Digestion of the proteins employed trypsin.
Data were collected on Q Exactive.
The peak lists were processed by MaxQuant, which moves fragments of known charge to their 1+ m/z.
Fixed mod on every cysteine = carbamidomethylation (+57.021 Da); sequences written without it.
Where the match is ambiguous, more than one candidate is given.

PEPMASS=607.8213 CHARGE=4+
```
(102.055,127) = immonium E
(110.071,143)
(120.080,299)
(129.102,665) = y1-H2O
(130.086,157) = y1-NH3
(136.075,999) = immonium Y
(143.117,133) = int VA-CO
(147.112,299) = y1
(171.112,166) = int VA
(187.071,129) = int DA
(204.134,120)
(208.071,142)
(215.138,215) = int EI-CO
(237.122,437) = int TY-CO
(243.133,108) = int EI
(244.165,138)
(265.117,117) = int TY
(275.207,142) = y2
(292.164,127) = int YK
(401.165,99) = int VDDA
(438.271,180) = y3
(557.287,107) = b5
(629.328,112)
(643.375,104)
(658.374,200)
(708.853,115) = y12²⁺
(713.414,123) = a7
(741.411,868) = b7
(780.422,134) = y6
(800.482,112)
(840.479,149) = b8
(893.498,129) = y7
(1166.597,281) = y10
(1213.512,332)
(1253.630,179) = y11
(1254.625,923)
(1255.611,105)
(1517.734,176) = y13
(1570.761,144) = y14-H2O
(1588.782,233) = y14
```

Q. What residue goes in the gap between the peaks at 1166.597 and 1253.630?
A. Delta = 87.033; match: serine (S) (residue mass 87.032).

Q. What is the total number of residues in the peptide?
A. 22 amino acid residues.

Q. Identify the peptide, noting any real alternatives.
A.
#1 KVVDDALVATYSSGEINDIYKK	99%

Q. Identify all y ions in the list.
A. y1, y2, y3, y6, y7, y10, y11, y12, y13 and y14.

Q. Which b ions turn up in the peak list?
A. b5, b7 and b8.

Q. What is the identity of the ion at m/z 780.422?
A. m/z: 780.422 | Ion: y6 | Description: the last 6 residues (NDIYKK), charge 1+

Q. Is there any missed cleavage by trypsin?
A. 2, namely after K1 and K21.